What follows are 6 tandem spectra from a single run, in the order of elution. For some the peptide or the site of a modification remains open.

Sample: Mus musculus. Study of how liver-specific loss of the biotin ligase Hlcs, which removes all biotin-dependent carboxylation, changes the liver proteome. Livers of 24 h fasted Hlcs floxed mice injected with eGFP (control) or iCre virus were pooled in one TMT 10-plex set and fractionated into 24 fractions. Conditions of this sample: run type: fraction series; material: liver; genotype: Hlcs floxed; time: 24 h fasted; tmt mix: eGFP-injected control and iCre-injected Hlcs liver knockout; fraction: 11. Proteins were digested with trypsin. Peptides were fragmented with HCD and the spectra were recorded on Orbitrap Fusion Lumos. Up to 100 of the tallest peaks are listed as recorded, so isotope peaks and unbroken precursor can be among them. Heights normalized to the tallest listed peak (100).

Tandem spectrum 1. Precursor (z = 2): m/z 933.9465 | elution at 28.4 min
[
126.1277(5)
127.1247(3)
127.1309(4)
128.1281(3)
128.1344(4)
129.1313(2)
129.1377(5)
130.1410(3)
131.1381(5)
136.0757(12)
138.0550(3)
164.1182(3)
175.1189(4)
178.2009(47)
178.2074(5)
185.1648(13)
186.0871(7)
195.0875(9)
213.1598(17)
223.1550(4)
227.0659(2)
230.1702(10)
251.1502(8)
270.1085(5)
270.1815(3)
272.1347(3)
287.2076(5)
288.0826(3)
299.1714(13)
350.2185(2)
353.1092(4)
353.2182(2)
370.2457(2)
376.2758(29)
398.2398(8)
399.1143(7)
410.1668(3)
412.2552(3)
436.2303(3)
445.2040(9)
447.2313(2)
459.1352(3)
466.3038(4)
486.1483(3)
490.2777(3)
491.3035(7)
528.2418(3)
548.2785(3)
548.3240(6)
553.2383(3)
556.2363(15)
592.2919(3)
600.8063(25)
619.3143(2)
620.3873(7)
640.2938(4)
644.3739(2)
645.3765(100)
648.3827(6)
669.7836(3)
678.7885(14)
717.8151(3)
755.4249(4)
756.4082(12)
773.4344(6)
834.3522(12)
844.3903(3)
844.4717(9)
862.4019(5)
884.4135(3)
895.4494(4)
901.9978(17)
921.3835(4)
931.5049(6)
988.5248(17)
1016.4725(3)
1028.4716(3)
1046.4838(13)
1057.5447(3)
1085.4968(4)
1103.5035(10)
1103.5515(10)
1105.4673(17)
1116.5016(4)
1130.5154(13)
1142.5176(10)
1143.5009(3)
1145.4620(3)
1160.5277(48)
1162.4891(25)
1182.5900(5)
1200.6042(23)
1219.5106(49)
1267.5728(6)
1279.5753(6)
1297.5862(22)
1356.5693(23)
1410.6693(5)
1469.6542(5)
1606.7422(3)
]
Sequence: no reliable match

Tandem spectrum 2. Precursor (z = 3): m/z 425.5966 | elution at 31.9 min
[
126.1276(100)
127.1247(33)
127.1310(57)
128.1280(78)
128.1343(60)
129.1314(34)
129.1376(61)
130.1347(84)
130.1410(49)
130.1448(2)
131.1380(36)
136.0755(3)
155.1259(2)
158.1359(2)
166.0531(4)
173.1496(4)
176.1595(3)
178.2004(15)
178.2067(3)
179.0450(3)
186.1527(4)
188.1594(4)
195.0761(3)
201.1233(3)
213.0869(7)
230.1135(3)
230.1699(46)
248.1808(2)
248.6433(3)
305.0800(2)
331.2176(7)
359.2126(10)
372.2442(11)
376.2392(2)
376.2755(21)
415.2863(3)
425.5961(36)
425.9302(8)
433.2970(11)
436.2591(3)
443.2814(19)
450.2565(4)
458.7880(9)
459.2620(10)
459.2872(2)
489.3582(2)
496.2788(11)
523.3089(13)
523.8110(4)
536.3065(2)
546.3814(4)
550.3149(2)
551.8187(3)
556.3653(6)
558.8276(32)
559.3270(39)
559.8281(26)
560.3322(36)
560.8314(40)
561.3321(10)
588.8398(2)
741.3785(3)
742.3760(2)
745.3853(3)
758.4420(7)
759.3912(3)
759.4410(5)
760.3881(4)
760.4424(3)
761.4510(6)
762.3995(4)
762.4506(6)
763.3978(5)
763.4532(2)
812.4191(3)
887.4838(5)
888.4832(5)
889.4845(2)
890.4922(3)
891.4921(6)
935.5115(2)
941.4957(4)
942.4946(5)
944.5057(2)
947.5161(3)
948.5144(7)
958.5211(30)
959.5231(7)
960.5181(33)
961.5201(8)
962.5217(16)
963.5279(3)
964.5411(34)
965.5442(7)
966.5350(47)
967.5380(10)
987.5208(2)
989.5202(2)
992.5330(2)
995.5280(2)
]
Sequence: none found

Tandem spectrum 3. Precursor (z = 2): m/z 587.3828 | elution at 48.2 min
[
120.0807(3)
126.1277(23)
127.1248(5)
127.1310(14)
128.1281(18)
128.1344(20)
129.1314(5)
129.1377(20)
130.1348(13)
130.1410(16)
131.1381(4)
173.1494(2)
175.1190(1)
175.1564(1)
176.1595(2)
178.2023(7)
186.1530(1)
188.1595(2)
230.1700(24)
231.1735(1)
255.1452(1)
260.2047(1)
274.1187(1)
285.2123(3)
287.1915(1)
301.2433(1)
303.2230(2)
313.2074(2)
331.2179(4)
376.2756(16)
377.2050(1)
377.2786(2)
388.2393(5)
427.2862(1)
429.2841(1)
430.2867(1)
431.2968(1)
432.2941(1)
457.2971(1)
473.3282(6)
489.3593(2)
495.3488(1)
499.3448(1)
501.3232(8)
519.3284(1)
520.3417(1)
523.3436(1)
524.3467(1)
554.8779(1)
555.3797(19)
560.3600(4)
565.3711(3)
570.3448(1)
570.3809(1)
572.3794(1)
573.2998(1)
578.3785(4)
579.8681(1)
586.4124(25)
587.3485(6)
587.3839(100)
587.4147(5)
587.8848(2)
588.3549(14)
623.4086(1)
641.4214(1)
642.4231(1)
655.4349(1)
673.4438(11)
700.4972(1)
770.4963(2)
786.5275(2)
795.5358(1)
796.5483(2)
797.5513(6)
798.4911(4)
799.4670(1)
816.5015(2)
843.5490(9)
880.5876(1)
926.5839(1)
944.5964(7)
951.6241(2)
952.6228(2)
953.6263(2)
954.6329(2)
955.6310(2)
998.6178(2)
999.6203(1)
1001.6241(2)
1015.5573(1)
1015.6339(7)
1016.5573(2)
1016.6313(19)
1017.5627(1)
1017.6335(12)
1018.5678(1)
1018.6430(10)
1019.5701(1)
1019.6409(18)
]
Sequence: (+229.16)-TGLSPIK(+229.16)
Confidence: 45%
Close rivals: (+229.16)-TGLSPLK(+229.16) [15%]
I/L variants: identical fragment masses.
Fragment matches for the first candidate: 126.13: tag reporter, 127.12: tag reporter, 127.13: tag reporter, 128.13: tag reporter, 128.13: tag reporter, 129.13: tag reporter, 129.14: tag reporter, 130.13: tag reporter, 130.14: tag reporter, 131.14: tag reporter, 230.17: tag ion, 231.17: tag ion M+1, 303.22: a(1), 331.22: b(1), 376.28: y(1), 377.28: y(1) M+1, 388.24: b(2), 473.33: a(3), 489.36: y(2), 501.32: b(3), 570.34: b(4)-18, 578.38: precursor-18^2+, 587.38: precursor^2+, 587.88: precursor^2+ M+1, 655.43: y(4)-18, 673.44: y(4), 770.50: a(6), 786.53: y(5), 798.49: b(6), 843.55: y(6)

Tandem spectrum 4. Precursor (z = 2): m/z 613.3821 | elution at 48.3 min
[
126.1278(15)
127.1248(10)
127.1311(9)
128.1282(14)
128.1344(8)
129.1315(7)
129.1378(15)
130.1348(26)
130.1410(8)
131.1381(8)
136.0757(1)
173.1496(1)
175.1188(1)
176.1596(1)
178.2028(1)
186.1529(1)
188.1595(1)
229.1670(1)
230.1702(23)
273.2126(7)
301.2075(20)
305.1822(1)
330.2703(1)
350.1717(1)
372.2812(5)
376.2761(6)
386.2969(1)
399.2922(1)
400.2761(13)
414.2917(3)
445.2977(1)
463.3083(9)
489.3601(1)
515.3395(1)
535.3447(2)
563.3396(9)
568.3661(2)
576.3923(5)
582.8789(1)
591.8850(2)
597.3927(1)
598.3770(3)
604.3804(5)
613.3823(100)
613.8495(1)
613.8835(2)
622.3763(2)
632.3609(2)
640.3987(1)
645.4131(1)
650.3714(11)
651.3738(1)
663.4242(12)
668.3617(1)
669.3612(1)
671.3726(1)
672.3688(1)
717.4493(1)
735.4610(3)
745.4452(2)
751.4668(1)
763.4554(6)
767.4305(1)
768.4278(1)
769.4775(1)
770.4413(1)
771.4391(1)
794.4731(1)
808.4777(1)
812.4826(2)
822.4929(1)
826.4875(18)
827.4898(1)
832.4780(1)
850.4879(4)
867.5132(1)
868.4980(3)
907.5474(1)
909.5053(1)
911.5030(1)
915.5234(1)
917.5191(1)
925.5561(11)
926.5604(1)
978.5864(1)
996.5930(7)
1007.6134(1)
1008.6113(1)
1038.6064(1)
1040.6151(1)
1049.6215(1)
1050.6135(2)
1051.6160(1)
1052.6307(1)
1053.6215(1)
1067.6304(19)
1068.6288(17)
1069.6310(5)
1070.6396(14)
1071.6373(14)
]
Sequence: (+229.16)-AVYSLSK(+229.16)
Confidence: 55%
Fragment matches: 126.13: tag reporter, 127.12: tag reporter, 127.13: tag reporter, 128.13: tag reporter, 128.13: tag reporter, 129.13: tag reporter, 129.14: tag reporter, 130.13: tag reporter, 130.14: tag reporter, 131.14: tag reporter, 136.08: imm(Y), 230.17: tag ion, 273.21: a(1), 301.21: b(1), 350.17: internal VYS, 372.28: a(2), 376.28: y(1), 400.28: b(2), 445.30: y(2)-18, 463.31: y(2), 535.34: a(3), 563.34: b(3), 576.39: y(3), 604.38: precursor-18^2+, 613.38: precursor^2+, 613.88: precursor^2+ M+1, 622.38: a(4), 632.36: b(4)-18, 645.41: y(4)-18, 650.37: b(4), 651.37: b(4) M+1, 663.42: y(4), 735.46: a(5), 745.45: b(5)-18, 763.46: b(5), 808.48: y(5)-18, 822.49: a(6), 826.49: y(5), 827.49: y(5) M+1, 832.48: b(6)-18, 850.49: b(6), 907.55: y(6)-18, 925.56: y(6), 926.56: y(6) M+1

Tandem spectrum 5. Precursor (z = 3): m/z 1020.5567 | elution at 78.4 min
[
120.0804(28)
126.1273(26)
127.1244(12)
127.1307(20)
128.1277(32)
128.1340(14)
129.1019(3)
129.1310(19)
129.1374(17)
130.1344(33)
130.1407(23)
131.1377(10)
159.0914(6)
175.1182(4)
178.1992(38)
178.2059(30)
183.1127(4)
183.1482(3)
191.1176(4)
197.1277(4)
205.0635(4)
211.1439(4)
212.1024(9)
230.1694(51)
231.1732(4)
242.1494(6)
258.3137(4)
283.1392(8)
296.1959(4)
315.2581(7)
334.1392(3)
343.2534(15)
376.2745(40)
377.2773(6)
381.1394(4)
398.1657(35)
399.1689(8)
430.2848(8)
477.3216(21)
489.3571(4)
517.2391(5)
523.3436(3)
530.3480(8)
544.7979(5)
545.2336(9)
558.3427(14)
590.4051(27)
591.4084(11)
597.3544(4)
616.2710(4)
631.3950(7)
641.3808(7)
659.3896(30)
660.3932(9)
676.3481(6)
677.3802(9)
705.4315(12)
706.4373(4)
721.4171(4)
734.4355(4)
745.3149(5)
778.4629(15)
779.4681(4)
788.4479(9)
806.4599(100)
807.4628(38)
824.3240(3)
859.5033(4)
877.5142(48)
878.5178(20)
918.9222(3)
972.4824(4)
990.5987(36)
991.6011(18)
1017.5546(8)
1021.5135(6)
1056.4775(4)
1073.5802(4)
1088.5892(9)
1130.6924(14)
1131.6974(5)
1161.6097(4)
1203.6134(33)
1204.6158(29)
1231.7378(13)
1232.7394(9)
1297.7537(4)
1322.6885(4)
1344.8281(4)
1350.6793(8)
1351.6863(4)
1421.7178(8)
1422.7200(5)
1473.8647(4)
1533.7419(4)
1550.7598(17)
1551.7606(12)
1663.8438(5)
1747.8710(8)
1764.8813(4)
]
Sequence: unknown

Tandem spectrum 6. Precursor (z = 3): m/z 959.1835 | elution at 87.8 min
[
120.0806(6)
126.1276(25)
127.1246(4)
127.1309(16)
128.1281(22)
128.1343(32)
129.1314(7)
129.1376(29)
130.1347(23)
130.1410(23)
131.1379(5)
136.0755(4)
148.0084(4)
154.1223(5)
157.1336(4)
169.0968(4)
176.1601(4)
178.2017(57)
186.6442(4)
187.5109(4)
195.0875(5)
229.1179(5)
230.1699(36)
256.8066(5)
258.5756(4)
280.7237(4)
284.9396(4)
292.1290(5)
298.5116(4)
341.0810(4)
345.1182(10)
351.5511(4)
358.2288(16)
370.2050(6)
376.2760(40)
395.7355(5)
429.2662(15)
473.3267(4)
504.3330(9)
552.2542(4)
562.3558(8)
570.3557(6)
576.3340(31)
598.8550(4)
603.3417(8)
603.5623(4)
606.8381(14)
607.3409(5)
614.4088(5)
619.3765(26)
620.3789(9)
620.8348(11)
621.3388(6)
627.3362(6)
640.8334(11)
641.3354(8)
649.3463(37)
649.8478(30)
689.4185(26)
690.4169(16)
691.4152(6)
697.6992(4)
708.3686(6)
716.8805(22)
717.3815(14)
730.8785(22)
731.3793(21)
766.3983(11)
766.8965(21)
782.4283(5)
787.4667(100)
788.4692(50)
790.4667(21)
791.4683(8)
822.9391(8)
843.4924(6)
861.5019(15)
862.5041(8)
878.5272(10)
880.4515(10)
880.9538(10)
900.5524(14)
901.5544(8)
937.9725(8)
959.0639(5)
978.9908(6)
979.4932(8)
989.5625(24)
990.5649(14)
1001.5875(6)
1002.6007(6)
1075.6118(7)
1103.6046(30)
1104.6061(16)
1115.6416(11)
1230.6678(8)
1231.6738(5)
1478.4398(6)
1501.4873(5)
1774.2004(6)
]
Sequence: unassigned